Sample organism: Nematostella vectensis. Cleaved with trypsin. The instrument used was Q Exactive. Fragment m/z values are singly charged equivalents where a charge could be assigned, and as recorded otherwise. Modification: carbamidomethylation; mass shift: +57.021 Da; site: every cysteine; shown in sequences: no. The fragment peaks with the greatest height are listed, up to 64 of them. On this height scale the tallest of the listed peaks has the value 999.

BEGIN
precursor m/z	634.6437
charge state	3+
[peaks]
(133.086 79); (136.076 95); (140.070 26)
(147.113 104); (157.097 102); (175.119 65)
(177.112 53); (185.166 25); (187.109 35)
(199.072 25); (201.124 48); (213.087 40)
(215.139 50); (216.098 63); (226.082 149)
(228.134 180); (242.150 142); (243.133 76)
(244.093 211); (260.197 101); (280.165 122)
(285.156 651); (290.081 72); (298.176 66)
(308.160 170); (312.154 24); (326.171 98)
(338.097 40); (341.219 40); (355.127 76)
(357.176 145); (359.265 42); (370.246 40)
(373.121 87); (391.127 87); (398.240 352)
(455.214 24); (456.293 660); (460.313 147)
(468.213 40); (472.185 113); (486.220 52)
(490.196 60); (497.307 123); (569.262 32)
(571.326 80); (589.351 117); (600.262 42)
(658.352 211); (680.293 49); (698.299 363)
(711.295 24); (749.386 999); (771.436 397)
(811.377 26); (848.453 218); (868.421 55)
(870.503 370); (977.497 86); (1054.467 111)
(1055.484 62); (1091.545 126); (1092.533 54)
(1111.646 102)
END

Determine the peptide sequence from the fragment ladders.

The precursor is at m/z 634.6437, its charge is 3+, and its neutral mass is 1900.909 Da.

The y series goes from the C-terminus, and its starting value is water plus a proton (19.018):
y1 147.113: +128.095 = K
y2 260.197: +113.084 = L/I
y3 359.265: +99.068 = V
y4 460.313: +101.048 = T
y5 589.351: +129.038 = E
y6 749.386: +160.035 = C(+57.02)
y7 848.453: +99.067 = V
y8 977.497: +129.044 = E
y9 1091.545: +114.048 = N
Step from the last y ion to MH+: 810.37 = a gap (residues unknown)

Starting from a proton (1.007), the b series reads from the N-terminus:
b2 213.087: +212.080 = possibly D + P
b3 326.171: +113.084 = L/I
b4 455.214: +129.043 = E
b5 569.262: +114.048 = N
b6 698.299: +129.037 = E
b7 811.377: +113.078 = L/I
b9 1054.467: +243.090 = possibly D + Q, or E + N, or G + W

These singly charged ions give only part of the sequence: <gap 212.080>LENELNEVCETVLK. Read L as L or I.

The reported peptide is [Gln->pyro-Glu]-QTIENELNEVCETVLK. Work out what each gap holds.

[Gln->pyro-Glu]-QT weighs 212.080, for the gap of 212.080.
The peptide's calculated mass is 1900.909 Da.

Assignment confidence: confident
Assignments:
| m/z | ion |
|---|---|
| 147.113 | y1 |
| 260.197 | y2 |
| 359.265 | y3 |
| 460.313 | y4 |
| 589.351 | y5 |
| 749.386 | y6 |
| 848.453 | y7 |
| 977.497 | y8 |
| 1091.545 | y9 |
| 213.087 | b2 |
| 326.171 | b3 |
| 455.214 | b4 |
| 569.262 | b5 |
| 698.299 | b6 |
| 811.377 | b7 |
| 1054.467 | b9 |
| 308.160 | b3-H2O |
| 680.293 | b6-H2O |
| 298.176 | a3 |
| 357.176 | internal IEN |
| 391.127 | internal CET |
| 486.220 | internal IENE |
| 490.196 | internal VCET |